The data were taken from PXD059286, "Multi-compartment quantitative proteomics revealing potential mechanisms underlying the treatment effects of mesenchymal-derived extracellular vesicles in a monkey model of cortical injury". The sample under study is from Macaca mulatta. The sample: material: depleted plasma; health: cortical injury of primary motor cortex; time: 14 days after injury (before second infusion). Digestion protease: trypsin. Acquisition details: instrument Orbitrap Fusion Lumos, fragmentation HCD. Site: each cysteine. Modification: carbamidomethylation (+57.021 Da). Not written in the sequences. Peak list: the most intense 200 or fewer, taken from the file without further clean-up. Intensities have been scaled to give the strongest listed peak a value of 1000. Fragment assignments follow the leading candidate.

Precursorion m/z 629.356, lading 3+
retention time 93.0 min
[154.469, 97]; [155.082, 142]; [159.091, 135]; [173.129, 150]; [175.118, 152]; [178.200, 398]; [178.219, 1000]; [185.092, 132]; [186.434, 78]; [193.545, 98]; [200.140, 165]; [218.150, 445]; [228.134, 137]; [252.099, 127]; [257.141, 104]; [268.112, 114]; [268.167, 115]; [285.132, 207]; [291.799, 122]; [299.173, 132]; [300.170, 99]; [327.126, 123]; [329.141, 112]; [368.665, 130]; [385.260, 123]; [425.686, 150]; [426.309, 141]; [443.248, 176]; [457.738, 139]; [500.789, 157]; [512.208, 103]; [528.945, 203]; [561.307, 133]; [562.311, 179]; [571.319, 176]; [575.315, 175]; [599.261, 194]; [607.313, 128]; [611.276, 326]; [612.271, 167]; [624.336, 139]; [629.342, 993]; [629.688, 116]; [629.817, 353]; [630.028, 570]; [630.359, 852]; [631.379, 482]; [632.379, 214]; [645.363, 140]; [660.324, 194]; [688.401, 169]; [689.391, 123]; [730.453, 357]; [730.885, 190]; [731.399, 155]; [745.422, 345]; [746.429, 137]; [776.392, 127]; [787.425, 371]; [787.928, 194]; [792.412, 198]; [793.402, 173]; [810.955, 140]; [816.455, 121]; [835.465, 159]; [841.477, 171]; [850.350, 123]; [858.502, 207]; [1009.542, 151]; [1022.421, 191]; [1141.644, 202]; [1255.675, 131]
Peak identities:
| m/z | ion |
|---|---|
| 159.091 | imm W |
| 200.140 | y2-H2O |
| 218.150 | y2 |
| 426.309 | b4 |
| 562.311 | y10-H2O^2+ |
| 571.319 | y10^2+ |
| 631.379 | y6 |
| 632.379 | y6 M+1 |
| 730.453 | y7 |
| 730.885 | y13^2+ |
| 745.422 | b7 |
| 746.429 | b7 M+1 |
| 787.425 | y14^2+ |
| 787.928 | y14^2+ M+1 |
| 841.477 | y8-NH3 |
| 858.502 | y8 |
| 1141.644 | y10 |
| 1255.675 | b11 |
Candidate: LAKLGDFPWQVGIKDAK (confidence 0.90)
Modified residues: none; Formula: C89H140N22O23; Calculated mass: 1885.0462 Da; Explained intensity: 28%; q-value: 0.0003; Measured neutral mass: 1885.046 Da
Likely interfering peptide: GPLLKQELSSFIDKGQK (3+, m/z 630.02): b2 155.082, b3 268.167, y5 575.315, y6 688.401, y7 835.465